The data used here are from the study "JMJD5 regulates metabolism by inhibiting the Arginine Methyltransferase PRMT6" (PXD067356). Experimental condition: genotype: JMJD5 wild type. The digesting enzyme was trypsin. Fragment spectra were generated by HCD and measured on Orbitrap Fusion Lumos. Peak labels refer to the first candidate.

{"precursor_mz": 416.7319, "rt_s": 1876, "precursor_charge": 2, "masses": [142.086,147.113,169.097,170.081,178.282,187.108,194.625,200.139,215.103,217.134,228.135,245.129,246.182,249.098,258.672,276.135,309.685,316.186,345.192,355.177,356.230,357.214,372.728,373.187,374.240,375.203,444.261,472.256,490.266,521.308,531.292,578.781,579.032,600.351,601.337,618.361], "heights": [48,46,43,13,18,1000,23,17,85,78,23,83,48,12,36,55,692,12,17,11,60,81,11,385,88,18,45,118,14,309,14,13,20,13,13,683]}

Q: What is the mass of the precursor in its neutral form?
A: The calculation (m/z − 1.00728) × 2 returns 831.449 Da.

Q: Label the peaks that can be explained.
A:
147.113,y1+ +K
246.182,y2+ +V
374.240,y3+ +Q
521.308,y4+ +F
618.361,y5+ +P
309.685,y5++
215.103,b2+ +DV
356.230,y3-H2O+
357.214,y3-NH3+
601.337,y5-NH3+
187.108,a2+
200.139,internal QV-CO
217.134,internal PF-CO
228.135,internal QV
245.129,internal PF
276.135,internal FQ
373.187,internal PFQ
375.203,internal FQV
472.256,internal VPFQ

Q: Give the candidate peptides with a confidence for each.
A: DVPFQVK
Certainty: 95%
Also possible: none